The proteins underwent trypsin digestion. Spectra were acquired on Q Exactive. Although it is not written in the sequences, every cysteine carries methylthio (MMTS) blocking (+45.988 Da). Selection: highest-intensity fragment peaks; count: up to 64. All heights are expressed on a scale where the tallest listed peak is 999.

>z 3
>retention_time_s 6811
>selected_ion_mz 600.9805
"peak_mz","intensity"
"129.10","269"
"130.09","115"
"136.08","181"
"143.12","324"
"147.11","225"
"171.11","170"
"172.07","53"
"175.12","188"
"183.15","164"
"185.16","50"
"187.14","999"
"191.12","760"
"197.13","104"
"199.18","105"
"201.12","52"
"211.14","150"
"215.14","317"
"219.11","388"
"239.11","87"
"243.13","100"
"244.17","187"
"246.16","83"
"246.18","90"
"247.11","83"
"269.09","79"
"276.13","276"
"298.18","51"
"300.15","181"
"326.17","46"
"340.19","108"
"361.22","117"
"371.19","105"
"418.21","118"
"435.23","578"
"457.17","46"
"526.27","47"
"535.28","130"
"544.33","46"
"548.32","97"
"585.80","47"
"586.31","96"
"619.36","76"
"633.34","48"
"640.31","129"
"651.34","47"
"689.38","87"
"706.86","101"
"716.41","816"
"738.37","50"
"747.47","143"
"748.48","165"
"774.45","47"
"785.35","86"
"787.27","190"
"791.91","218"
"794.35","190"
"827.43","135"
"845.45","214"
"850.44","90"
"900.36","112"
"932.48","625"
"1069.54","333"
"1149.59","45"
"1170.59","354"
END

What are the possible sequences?
FAGIEITHSEPAIPYR
Est. probability: 99%

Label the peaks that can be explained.
ion	m/z
imm. Y	136.08
int GI-28	143.12
int GI	171.11
y1	175.12
int IP-28	183.15
int IT-28	187.14
a2	191.12
int IT-18	197.13
int IP	211.14
int IT	215.14
b2	219.11
int TH	239.11
int IE	243.13
b3	276.13
int GIE	300.15
int AGIE	371.19
y3-17	418.21
y3	435.23
y9-18^2	526.27
y9^2	535.28
y4	548.32
y10^2	585.80
y5	619.36
y11-18^2	633.34
y12^2	706.86
y6	716.41
y14^2	791.91
y15^2	827.43
y7	845.45
y8	932.48
y9	1069.54
y10	1170.59

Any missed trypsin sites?
None present.

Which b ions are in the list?
b2 and b3.

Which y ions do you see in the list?
y1, y3, y4, y5, y6, y7, y8, y9, y10, y12, y14 and y15.

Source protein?
Ribosome assembly protein 1 (RIA1, P53893), residues 739 to 754.